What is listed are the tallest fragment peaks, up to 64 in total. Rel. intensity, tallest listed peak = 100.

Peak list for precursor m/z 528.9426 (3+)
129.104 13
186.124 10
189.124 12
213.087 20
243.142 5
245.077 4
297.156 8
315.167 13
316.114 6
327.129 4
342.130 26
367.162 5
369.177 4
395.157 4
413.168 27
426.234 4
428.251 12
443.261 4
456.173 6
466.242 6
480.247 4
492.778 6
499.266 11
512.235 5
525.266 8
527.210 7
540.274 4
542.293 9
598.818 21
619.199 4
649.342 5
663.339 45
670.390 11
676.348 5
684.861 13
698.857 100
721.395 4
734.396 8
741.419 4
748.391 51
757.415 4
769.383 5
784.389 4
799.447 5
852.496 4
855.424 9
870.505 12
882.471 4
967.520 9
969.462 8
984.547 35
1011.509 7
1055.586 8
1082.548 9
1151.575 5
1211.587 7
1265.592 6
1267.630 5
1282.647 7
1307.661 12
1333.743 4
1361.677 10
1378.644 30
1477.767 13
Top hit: GKELNKSINPDEAVA (prob. 0.99)
Modifications: none
Error: -6.0 ppm
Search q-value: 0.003
Interpreted peaks:
m/z 186.124: b2
m/z 189.124: y2
m/z 213.087: PD internal
m/z 243.142: NK internal
m/z 245.077: DE internal
m/z 297.156: b3-H2O
m/z 315.167: b3
m/z 316.114: DEA internal
m/z 327.129: NPD internal
m/z 342.130: PDE internal
m/z 413.168: PDEA internal
m/z 428.251: b4
m/z 443.261: LNKS internal
m/z 456.173: NPDE internal
m/z 492.778: b9++
m/z 512.235: PDEAV internal
m/z 525.266: b5-NH3
m/z 542.293: b5
m/z 598.818: b11++
m/z 663.339: b12++
m/z 670.390: b6
m/z 698.857: b13++
m/z 748.391: b14++
m/z 757.415: b7
m/z 852.496: b8-H2O
m/z 870.505: b8
m/z 967.520: b9-NH3
m/z 984.547: b9
m/z 1307.661: b12-H2O
m/z 1477.767: b14-H2O

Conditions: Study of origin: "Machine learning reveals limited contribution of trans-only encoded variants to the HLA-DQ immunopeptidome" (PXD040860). Species of origin: Homo sapiens. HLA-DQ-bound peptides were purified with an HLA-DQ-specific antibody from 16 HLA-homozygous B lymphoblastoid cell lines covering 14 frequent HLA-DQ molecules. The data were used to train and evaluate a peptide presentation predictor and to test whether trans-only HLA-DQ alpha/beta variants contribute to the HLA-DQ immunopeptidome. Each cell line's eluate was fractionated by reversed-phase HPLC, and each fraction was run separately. Experimental condition: run type: fraction series; strain: IHW09060; material: HLA-homozygous B lymphoblastoid cells; medium: RPMI with 15% fetal bovine serum and sodium pyruvate; extract: HLA-DQ-bound peptides (SPVL3 antibody affinity eluate); fraction: RP-HPLC fraction 17. Proteolytic digestion was not part of the sample preparation. Mass spectrometer used: TripleTOF 5600.